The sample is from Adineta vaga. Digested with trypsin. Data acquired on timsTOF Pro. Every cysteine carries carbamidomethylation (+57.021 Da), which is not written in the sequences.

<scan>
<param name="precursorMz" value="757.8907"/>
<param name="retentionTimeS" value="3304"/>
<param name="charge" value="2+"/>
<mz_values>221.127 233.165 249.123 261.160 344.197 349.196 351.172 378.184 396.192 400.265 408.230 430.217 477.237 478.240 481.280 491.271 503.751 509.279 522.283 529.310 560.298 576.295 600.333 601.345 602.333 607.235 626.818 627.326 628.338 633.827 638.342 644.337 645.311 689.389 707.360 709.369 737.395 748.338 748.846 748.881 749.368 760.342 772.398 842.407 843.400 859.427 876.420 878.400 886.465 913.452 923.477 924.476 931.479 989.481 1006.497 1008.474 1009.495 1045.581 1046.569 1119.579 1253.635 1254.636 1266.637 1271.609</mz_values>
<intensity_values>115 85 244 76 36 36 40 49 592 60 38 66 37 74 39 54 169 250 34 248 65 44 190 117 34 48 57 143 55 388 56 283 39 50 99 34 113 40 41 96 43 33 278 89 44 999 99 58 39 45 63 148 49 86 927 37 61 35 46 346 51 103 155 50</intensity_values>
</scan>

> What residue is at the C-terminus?
The residue is lysine (K).

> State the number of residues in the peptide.
Its length is 12 residues.

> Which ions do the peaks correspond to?
400.265 = y3+ +RPK | 529.310 = y4+ +E | 644.337 = y5+ +D | 772.398 = y6+ +Q | 859.427 = y7+ +S | 430.217 = y7++ | 1006.497 = y8+ +F | 503.751 = y8++ | 1119.579 = y9+ +L | 560.298 = y9++ | 1266.637 = y10+ +F | 633.827 = y10++ | 707.360 = y11++ +F | 249.123 = b2+ +TF | 396.192 = b3+ +F | 509.279 = b4+ +L | 1271.609 = b10+ | 842.407 = y7-NH3+ | 378.184 = b3-H2O+ | 491.271 = b4-H2O+ | 221.127 = a2+ | 481.280 = a4+ | 748.881 = precursor-H2O++ | 749.368 = precursor-NH3++ | 233.165 = int. FL-CO | 261.160 = int. FL | 408.230 = int. FFL

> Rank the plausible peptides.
{"TFFLFSQDERPK": "99%"}